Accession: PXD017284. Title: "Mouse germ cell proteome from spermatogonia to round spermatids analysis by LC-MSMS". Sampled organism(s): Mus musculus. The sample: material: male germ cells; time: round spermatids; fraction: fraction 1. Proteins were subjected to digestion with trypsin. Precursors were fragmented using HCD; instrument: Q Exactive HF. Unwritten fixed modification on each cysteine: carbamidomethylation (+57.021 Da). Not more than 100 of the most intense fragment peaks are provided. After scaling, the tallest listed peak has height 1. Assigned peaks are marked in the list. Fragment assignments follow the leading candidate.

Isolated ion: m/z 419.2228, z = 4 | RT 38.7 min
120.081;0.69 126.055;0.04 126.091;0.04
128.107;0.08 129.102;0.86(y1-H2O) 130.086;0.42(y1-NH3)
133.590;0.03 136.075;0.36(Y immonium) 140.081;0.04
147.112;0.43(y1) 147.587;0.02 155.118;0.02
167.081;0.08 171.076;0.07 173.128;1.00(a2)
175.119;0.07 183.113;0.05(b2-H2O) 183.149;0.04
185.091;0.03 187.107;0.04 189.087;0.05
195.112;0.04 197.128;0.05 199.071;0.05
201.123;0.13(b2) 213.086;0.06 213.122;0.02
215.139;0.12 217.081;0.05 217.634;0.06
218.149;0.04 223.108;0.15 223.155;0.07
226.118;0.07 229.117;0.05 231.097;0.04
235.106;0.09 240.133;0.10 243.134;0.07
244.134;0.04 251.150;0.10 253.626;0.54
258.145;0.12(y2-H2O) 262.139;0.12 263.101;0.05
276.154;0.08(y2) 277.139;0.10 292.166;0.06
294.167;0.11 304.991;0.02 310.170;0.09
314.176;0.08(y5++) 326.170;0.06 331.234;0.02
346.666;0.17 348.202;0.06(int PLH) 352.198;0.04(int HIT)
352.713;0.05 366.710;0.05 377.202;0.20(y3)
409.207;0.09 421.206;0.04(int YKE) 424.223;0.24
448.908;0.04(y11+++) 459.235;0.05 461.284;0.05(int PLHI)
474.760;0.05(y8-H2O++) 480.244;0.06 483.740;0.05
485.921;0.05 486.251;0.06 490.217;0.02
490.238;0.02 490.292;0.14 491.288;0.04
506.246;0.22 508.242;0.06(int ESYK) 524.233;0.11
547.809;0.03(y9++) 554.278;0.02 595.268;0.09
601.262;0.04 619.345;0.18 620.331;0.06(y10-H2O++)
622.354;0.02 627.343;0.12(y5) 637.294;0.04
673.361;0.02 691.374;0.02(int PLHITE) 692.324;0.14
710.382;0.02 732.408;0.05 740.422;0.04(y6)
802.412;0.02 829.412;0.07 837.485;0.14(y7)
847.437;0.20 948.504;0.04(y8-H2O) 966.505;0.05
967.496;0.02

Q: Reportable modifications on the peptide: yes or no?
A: Nope.

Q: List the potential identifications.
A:
  SLESYKEPLHITEK (99%)

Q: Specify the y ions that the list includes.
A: y1, y2, y3, y5, y6, y7, y9 and y11.

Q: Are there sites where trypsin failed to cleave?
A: 1, namely after K6.